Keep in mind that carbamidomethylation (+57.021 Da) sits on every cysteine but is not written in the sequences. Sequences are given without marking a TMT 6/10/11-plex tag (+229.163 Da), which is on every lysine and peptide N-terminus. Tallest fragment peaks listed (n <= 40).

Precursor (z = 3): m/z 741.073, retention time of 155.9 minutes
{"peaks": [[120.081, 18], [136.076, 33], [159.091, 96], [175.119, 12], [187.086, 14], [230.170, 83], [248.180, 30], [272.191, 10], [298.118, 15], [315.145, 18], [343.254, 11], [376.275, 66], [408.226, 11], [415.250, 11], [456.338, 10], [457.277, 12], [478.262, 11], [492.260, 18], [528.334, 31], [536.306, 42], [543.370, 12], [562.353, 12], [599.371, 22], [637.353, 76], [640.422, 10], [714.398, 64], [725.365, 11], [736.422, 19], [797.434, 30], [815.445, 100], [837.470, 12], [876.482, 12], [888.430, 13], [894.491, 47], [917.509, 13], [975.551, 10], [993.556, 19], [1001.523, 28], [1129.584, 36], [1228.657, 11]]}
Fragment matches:
376.28  y1 +K
536.31  y2 +C
637.35  y3 +T
736.42  y4 +V
837.47  y5 +T
894.49  y6 +G
993.56  y7 +V
415.25  b2 +QG
528.33  b3 +I
599.37  b4 +A
714.40  b5 +D
815.45  b6 +T
1001.52  b7 +W
1129.58  b8 +Q
1228.66  b9 +V
876.48  y6-H2O
975.55  y7-H2O
797.43  b6-H2O
315.15  int(WQ)
159.09  immonium W
230.17  whole tag
Suggested sequence: QGIADTWQVVGTVTCK
ID confidence: near certain, 99%
PTMs: only the fixed ones; Chemical formula: C92[13C]8H163N23[15N]2O29S; Cleavages seen: 14 of 15; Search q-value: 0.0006; From protein: AP-5 complex subunit mu-1 (AP5M1, Q9H0R1); Location: 225-240; Organism: Homo sapiens; Neutral mass: 2220.197 Da; Residues whose order the peaks leave open: Q1-G2

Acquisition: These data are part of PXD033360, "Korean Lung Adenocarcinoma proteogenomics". In terms of species, the sample is from Homo sapiens. Experimental condition: material: lung tissue; clinical group: never-smoker lung adenocarcinoma without EGFR or ALK alteration; extract: tryptic peptides, high-pH reversed-phase fraction, global proteome; fraction: 10. Protein cleavage by trypsin. Instrument and fragmentation method: Q Exactive, HCD.